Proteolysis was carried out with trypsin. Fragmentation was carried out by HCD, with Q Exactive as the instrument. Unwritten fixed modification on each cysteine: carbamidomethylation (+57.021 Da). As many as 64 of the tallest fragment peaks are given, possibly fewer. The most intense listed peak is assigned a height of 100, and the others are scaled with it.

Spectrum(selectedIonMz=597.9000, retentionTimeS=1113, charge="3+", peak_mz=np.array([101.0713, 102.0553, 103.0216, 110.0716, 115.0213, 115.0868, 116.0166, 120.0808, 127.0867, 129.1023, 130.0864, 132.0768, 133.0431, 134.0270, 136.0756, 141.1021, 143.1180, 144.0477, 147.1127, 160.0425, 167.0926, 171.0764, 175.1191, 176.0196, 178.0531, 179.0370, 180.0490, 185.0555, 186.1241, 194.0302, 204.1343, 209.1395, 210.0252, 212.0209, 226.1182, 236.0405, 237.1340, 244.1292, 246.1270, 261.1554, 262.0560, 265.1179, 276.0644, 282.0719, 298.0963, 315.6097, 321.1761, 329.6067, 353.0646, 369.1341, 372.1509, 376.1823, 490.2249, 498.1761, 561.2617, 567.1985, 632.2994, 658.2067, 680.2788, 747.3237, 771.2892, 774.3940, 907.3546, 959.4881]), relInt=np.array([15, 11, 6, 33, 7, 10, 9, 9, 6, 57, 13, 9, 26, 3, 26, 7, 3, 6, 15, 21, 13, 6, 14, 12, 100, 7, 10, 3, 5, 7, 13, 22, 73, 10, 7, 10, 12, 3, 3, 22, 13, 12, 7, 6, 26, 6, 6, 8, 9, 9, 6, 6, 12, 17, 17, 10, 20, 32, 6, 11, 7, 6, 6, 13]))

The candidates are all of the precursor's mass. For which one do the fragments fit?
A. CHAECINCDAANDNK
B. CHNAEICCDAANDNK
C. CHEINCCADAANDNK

A: CHAECINCDAANDNK. Count the b and y ions that match: 14 for A, 9 for B and 8 for C.

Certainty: 99%
Peak labels: 147.1127 = y1, 261.1554 = y2, 376.1823 = y3, 490.2249 = y4, 561.2617 = y5, 632.2994 = y6, 747.3237 = y7, 907.3546 = y8, 298.0963 = b2, 369.1341 = b3, 498.1761 = b4, 658.2067 = b5, 329.6067 = b5++, 771.2892 = b6, 129.1023 = y1-H2O, 130.0864 = y1-NH3, 244.1292 = y2-NH3, 133.0431 = a1, 372.1509 = int(DAAN), 102.0553 = Imm-E, 110.0716 = Imm-H